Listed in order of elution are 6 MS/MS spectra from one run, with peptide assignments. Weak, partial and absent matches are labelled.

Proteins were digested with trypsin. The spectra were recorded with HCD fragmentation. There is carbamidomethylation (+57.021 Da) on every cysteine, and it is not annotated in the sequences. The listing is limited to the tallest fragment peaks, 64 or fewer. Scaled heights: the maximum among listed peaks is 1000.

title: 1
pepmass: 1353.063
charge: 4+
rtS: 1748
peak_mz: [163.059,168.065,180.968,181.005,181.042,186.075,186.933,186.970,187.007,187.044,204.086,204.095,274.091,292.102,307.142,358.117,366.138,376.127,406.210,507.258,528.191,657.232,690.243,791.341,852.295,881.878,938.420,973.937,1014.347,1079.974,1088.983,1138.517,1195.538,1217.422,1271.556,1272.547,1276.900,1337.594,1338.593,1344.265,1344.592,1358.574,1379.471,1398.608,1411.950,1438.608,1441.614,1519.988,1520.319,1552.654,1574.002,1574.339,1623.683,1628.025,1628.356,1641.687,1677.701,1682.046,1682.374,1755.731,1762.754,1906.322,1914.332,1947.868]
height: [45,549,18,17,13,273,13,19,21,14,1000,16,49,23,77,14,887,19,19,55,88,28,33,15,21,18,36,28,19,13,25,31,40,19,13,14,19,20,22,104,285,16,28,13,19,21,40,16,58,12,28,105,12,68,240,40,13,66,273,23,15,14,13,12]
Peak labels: y2 307.14, y3 406.21, y4 507.26, y12 1438.61, y13 1552.65, b3 376.13, b12 1441.61, b15 1762.75, b15(2+) 881.88, b16(2+) 938.42, b17(2+) 973.94, b19(2+) 1088.98, b20(2+) 1138.52, b21(2+) 1195.54, b3-H2O 358.12, b14-H2O(2+) 791.34, b19-H2O(2+) 1079.97, ox HexNAc-2H2O 168.07, ox HexNAc-H2O 186.08, ox HexNAc 204.09, ox HexHexNAc 366.14, ox Hex2HexNAc 528.19, Y1(3+) 1344.27, Y2(3+) 1411.95, Y4(3+) 1519.99, Y5(3+) 1574.00, Y0(2+) 1914.33, Y1(3+) iso1 1344.59, Y4(3+) iso1 1520.32, Y5(3+) iso1 1574.34
Peptide call: CSQKPVTHCVEDGTYLATEVNPADTCCNITVCK with an N-glycan of about 1582 Da, composition not settled
Estimated probability: 0.90
Next best: -

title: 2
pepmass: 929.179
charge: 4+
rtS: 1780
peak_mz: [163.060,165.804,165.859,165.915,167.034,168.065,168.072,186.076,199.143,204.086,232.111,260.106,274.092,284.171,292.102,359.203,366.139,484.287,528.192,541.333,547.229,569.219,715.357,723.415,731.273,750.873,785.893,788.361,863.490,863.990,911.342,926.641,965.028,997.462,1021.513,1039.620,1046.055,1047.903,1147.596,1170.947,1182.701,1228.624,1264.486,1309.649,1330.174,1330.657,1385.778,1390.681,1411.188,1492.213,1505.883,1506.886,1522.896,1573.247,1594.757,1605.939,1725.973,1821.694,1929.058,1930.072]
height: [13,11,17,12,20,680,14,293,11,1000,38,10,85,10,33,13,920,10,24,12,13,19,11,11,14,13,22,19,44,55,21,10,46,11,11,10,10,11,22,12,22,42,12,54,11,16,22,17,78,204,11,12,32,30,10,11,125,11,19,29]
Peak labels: y2 284.17, y4 484.29, b2 199.14, b6 541.33, b11 1039.62, ox HexNAc-2H2O 168.07, ox HexNAc-H2O 186.08, ox HexNAc 204.09, ox HexHexNAc 366.14, ox Hex2HexNAc 528.19, Y1(2+) 863.49, Y2(2+) 965.03, Y3(2+) 1046.06, Y0 1522.90, Y1 1725.97, Y2 1929.06, Y1(2+) iso1 863.99, Y2 iso1 1930.07
Peptide call: VVTVAALGTNISIHK, glycosylated (about 2191 Da of glycan, composition uncertain)
Estimated probability: 0.90
Next best: -

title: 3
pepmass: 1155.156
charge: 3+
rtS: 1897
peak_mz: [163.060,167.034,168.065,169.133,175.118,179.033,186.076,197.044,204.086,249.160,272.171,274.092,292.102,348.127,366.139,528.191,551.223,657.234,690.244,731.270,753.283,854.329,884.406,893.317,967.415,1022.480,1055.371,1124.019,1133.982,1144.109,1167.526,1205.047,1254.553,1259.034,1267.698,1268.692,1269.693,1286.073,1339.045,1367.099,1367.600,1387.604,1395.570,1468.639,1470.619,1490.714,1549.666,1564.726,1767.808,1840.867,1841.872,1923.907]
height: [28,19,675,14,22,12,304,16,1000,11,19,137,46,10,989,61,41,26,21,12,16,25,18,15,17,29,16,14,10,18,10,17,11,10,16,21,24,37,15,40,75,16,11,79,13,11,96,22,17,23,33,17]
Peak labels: y1 175.12, y4 551.22, y6 753.28, y7 854.33, y8 967.42, y10 1167.53, y11 1254.55, y14 1564.73, a2 249.16, ox HexNAc-2H2O 168.07, ox HexNAc-H2O 186.08, ox HexNAc 204.09, ox HexHexNAc 366.14, ox Hex2HexNAc 528.19, Y1(2+) 1022.48, Y2(2+) 1124.02, Y3(2+) 1205.05, Y4(2+) 1286.07, Y5(2+) 1367.10, Y0 1840.87, Y5(2+) iso1 1367.60, Y0 iso1 1841.87
Peptide call: YLPVNSSLLTSDCSER, glycosylated (about 1623 Da of glycan, composition uncertain)
Estimated probability: 0.90
Next best: -

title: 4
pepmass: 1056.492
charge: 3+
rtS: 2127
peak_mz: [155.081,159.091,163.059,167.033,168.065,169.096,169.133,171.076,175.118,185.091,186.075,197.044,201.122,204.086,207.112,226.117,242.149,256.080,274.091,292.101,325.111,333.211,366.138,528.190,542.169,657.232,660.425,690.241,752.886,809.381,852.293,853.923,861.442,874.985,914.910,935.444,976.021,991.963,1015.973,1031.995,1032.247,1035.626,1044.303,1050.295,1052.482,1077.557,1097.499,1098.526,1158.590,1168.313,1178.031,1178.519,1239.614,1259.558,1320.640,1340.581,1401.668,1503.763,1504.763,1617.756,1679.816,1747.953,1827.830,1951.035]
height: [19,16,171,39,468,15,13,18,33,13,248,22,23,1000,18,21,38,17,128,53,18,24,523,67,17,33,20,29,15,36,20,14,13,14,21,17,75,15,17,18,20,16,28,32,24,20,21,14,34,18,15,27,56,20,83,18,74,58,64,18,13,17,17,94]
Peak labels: y3 333.21, y6 660.43, b2 242.15, ox HexNAc-2H2O 168.07, ox HexNAc-H2O 186.08, ox HexNAc 204.09, ox HexHexNAc 366.14, ox Hex2HexNAc 528.19, Y1(2+) 976.02, Y2(2+) 1077.56, Y3(2+) 1158.59, Y4(2+) 1239.61, Y5(2+) 1320.64, Y0 1747.95, Y1 1951.04, internal LS 201.12
Peptide call: LQLSNGNM(ox)TLTLLSVK carrying about 1419 Da of N-glycan of unsettled composition
Estimated probability: 0.90
Next best: -

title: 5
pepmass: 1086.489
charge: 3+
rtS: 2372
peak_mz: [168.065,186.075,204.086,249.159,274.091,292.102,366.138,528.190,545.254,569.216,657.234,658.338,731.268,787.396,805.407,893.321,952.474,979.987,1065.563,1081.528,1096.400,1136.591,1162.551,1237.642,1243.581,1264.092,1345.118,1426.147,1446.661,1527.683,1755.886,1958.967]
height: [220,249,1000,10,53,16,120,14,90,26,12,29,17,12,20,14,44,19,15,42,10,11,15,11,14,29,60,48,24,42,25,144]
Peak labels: y5 545.25, y6 658.34, y7 805.41, y8 952.47, y9 1065.56, y10 1136.59, y11 1237.64, b8-NH3 787.40, b10-NH3 1081.53, a2 249.16, ox HexNAc-2H2O 168.07, ox HexNAc-H2O 186.08, ox HexNAc 204.09, ox HexHexNAc 366.14, ox Hex2HexNAc 528.19, Y1(2+) 979.99, Y3(2+) 1162.55, Y4(2+) 1243.58, Y0 1755.89, Y1 1958.97
Peptide call: YLGNATAIFFLPDEGK plus an N-glycan near 1502 Da; its composition is open
Estimated probability: 0.90
Next best: -

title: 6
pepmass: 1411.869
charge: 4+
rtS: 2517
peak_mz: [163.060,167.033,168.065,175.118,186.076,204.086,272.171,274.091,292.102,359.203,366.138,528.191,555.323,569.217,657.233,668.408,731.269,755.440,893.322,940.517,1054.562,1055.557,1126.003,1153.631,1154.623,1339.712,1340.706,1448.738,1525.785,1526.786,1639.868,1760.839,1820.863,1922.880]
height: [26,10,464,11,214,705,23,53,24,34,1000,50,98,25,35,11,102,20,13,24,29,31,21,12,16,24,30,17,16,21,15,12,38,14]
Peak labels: no assignments
Peptide call: no reliable match